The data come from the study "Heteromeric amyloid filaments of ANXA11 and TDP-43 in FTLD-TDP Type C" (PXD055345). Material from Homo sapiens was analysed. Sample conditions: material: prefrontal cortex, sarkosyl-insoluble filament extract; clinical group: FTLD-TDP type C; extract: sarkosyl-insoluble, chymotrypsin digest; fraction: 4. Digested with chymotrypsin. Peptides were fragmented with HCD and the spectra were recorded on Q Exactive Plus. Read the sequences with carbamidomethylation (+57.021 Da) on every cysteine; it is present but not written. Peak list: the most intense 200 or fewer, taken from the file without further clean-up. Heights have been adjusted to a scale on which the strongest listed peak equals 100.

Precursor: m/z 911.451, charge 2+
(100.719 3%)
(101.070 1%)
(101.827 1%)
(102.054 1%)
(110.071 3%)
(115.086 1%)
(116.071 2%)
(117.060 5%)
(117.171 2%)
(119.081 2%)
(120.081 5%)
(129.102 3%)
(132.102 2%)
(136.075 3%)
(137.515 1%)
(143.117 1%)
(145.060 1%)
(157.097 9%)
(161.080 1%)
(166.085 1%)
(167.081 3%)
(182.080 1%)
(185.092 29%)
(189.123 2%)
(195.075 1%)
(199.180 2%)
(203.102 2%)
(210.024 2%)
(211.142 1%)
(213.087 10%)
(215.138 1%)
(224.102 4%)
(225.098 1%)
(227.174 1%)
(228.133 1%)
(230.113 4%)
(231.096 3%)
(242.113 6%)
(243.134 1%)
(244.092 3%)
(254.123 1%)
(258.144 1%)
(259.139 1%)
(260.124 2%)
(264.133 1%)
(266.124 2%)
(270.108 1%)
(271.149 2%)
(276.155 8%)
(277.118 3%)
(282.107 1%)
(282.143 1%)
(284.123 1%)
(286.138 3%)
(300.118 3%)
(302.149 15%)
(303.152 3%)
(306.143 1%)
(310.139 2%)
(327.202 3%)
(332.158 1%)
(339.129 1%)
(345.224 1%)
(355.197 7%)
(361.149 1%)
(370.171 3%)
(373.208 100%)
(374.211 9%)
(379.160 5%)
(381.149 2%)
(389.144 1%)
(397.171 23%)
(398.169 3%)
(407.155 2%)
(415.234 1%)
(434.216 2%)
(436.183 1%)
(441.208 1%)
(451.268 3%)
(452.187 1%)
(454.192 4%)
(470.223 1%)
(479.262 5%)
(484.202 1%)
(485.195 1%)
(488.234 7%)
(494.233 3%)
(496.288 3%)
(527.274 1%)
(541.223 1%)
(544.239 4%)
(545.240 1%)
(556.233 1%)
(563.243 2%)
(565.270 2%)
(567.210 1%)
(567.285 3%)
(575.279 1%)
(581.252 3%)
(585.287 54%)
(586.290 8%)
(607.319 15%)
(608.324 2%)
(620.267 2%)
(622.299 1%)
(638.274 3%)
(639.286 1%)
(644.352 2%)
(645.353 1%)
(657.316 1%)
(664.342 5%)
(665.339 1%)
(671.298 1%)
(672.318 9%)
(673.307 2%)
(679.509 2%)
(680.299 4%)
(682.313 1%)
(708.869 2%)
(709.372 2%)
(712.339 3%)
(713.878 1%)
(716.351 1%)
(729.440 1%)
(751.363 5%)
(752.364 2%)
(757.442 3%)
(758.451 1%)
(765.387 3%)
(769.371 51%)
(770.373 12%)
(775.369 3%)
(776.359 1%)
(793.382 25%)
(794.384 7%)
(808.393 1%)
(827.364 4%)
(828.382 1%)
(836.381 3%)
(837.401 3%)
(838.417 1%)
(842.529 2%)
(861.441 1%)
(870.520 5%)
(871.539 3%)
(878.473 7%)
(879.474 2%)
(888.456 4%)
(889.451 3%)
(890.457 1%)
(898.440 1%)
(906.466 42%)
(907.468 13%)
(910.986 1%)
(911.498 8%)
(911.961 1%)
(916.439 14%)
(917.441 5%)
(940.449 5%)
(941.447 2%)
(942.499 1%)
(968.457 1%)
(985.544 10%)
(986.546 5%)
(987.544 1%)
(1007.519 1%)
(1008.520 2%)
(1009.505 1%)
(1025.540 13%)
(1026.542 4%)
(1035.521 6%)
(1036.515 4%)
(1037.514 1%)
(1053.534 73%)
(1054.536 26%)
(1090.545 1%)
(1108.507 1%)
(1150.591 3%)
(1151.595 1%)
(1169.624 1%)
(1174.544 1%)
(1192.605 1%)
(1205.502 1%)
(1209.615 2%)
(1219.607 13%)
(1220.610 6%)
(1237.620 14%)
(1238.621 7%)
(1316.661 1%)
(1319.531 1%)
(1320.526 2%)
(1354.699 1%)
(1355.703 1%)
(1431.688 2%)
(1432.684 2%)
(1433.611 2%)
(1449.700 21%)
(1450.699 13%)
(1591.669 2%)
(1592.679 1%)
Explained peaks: 132.102 is y1 +L | 189.123 is y2 +G | 276.155 is y3 +S | 373.208 is y4 +P | 488.234 is y5 +D | 585.287 is y6 +P | 672.318 is y7 +S | 769.371 is y8 +P | 916.439 is y9 +F | 227.174 is b2 +LL | 479.262 is b4 +DH | 607.319 is b5 +Q | 664.342 is b6 +G | 793.382 is b7 +E | 906.466 is b8 +L | 1053.534 is b9 +F | 527.274 is b9^2 | 1150.591 is b10 +P | 1237.620 is b11 +S | 1449.700 is b13 +PD | 258.144 is y3-H2O | 355.197 is y4-H2O | 470.223 is y5-H2O | 751.363 is y8-H2O | 775.369 is b7-H2O | 776.359 is b7-NH3 | 888.456 is b8-H2O | 1035.521 is b9-H2O | 1219.607 is b11-H2O | 1316.661 is b12-H2O | 1431.688 is b13-H2O | 1432.684 is b13-NH3 | 716.351 is b13-H2O^2 | 808.393 is b15-H2O^2 | 199.180 is a2 | 451.268 is a4 | 765.387 is a7 | 878.473 is a8 | 1025.540 is a9 | 145.060 is int. SG | 157.097 is int. PS-CO | 167.081 is int. PS-H2O | 185.092 is int. PS | 213.087 is int. PD | 215.138 is int. EL-CO | 224.102 is int. PSG-H2O | 242.113 is int. PSG | 243.134 is int. EL | 264.133 is int. PSP-H2O | 266.124 is int. HQ | 282.107 is int. SPD-H2O | 282.143 is int. PSP | 300.118 is int. SPD | 310.139 is int. PDP | 332.158 is int. FPS | 381.149 is int. DHQ | 397.171 is int. PSPD | 452.187 is int. HQGE | 454.192 is int. PDPSG | 494.233 is int. LDHQ | 581.252 is int. PSPDPS | 101.070 is imm. Q | 102.054 is imm. E | 110.071 is imm. H | 120.081 is imm. F | 374.211 is y4 13C | 586.290 is y6 13C | 608.324 is b5 13C | 752.364 is y8-H2O 13C | 770.373 is y8 13C | 794.384 is b7 13C | 879.474 is a8 13C | 889.451 is b8-H2O 13C | 890.457 is b8-H2O 13C2 | 907.468 is b8 13C | 917.441 is y9 13C | 1026.542 is a9 13C | 1054.536 is b9 13C | 1151.595 is b10 13C | 1220.610 is b11-H2O 13C | 1238.621 is b11 13C | 1450.699 is b13 13C
Leading candidate: LLDHQGELFPSPDPSGL
Confidence in the match: 0.99
PTMs: none
Elemental formula: C82H124N20O27
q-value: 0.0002
Protein: Rho GTPase-activating protein 1 (ARHGAP1, Q07960)
Location: 423-439
Order not shown by the fragments: D3-H4